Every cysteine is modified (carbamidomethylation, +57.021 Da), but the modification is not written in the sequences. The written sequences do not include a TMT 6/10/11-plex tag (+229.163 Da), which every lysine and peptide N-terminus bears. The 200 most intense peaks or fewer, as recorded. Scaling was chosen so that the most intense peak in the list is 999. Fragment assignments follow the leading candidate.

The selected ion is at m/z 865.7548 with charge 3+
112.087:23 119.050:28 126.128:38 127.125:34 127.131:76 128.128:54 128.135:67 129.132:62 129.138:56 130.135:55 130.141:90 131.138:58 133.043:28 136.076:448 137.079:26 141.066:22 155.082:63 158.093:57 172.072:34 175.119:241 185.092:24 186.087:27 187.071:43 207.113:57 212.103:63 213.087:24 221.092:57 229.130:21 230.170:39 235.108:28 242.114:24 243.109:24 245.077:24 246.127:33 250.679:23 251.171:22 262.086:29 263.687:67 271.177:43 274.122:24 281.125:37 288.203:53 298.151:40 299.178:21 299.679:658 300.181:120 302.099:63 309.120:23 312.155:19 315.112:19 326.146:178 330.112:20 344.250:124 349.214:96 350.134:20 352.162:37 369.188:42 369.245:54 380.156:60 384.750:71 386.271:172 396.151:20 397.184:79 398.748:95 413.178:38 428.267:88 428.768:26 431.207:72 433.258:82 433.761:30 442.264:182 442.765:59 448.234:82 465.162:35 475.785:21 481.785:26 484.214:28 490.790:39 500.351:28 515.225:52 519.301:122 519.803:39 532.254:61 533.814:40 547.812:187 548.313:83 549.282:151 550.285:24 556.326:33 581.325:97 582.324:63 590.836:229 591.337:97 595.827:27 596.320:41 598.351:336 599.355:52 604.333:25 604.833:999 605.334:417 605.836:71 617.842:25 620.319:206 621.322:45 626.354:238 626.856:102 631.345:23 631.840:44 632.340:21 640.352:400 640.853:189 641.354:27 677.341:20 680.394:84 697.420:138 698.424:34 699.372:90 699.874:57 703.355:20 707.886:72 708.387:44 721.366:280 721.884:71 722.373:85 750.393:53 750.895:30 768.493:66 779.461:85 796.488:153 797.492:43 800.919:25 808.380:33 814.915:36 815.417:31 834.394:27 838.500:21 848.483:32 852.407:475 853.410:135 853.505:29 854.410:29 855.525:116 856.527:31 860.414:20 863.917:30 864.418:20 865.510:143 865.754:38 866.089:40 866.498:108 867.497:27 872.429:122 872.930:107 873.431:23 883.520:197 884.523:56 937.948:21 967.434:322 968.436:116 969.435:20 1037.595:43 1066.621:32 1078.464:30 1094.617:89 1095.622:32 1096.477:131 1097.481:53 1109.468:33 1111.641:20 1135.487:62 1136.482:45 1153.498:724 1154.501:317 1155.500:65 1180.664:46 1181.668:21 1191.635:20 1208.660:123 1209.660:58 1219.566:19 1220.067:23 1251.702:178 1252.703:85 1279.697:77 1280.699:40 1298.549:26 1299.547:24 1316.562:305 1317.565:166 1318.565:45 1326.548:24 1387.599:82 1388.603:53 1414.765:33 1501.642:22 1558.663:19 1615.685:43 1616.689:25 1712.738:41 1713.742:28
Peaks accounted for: 175.119 = y1, 288.203 = y2, 448.234 = y3, 549.282 = y4, 620.319 = y5, 721.366 = y6, 852.407 = y7, 967.434 = y8, 1096.477 = y9, 1153.498 = y10, 1316.562 = y11, 1387.599 = y12, 1501.642 = y13, 1558.663 = y14, 1615.685 = y15, 1712.738 = y16, 386.271 = b1, 598.351 = b3, 299.679 = b3^2, 697.420 = b4, 349.214 = b4^2, 796.488 = b5, 398.748 = b5^2, 883.520 = b6, 442.264 = b6^2, 490.790 = b7^2, 1037.595 = b8, 519.301 = b8^2, 1094.617 = b9, 547.812 = b9^2, 1208.660 = b10, 604.833 = b10^2, 1279.697 = b11, 640.352 = b11^2, 721.884 = b12^2, 750.393 = b13^2, 814.915 = b14^2, 872.429 = b15^2, 937.948 = b16^2, 158.093 = y1-17, 271.177 = y2-17, 431.207 = y3-17, 532.254 = y4-17, 703.355 = y6-18, 834.394 = y7-18, 1078.464 = y9-18, 1135.487 = y10-18, 1298.549 = y11-18, 581.325 = b3-17, 680.394 = b4-17, 779.461 = b5-17, 433.258 = b6-18^2, 481.785 = b7-18^2, 1191.635 = b10-17, 595.827 = b10-18^2, 596.320 = b10-17^2, 631.345 = b11-18^2, 631.840 = b11-17^2, 863.917 = b15-17^2, 768.493 = a5, 855.525 = a6, 1066.621 = a9, 1180.664 = a10, 1251.702 = a11, 865.754 = p^3, 155.082 = int(PG), 172.072 = int(GN), 185.092 = int(SP), 186.087 = int(NA), 187.071 = int(GE), 207.113 = int(AY-28), 212.103 = int(PGG), 213.087 = int(PD), 221.092 = int(YG), 235.108 = int(AY), 242.114 = int(SPG), 243.109 = int(GNA), 245.077 = int(ED), 246.127 = int(CL-28), 262.086 = int(TC), 274.122 = int(CL), 302.099 = int(GED), 312.155 = int(PDV), 326.146 = int(PGGN), 350.134 = int(YGE), 397.184 = int(PGGNA), 465.162 = int(YGED), 112.087 = immonium R-17, 133.043 = immonium C(cam), 136.076 = immonium Y, 230.170 = intact tag, 126.128 = tag reporter, 127.125 = tag reporter, 127.131 = tag reporter, 128.128 = tag reporter, 128.135 = tag reporter, 129.132 = tag reporter, 129.138 = tag reporter, 130.135 = tag reporter, 130.141 = tag reporter, 131.138 = tag reporter, 137.079 = immonium Y M+1, 300.181 = b3^2 M+1, 433.761 = b6-18^2 M+1, 442.765 = b6^2 M+1, 519.803 = b8^2 M+1, 548.313 = b9^2 M+1, 550.285 = y4 M+1, 582.324 = b3-17 M+1, 599.355 = b3 M+1, 605.334 = b10^2 M+1, 605.836 = b10^2 M+2, 621.322 = y5 M+1, 632.340 = b11-17^2 M+1, 640.853 = b11^2 M+1, 641.354 = b11^2 M+2, 698.424 = b4 M+1, 722.373 = y6 M+1, 750.895 = b13^2 M+1, 797.492 = b5 M+1, 815.417 = b14^2 M+1, 853.410 = y7 M+1, 854.410 = y7 M+2, 856.527 = a6 M+1, 864.418 = b15-17^2 M+1, 866.089 = p^3 M+1, 872.930 = b15^2 M+1, 873.431 = b15^2 M+2, 884.523 = b6 M+1, 968.436 = y8 M+1, 969.435 = y8 M+2, 1095.622 = b9 M+1, 1097.481 = y9 M+1, 1136.482 = y10-18 M+1, 1154.501 = y10 M+1, 1155.500 = y10 M+2, 1181.668 = a10 M+1, 1209.660 = b10 M+1, 1252.703 = a11 M+1, 1280.699 = b11 M+1, 1299.547 = y11-18 M+1, 1317.565 = y11 M+1, 1318.565 = y11 M+2, 1388.603 = y12 M+1, 1616.689 = y15 M+1, 1713.742 = y16 M+1
Best candidate: RPDVVSPGGNAYGEDMTATCLR
Chance of being right: 99%
PTMs: only the fixed ones
Error: +0.2 ppm
Explained intensity: 84%
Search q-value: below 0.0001
Species: Synechococcus sp.
Neutral mass: 2594.243 Da

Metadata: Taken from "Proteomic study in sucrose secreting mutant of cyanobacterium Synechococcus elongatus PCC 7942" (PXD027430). The biological material was derived from Synechococcus elongatus PCC 7942 = FACHB-805. Sample details: strain: PCC 7942. The sample was digested using trypsin. For these measurements the instrument was Q Exactive HF.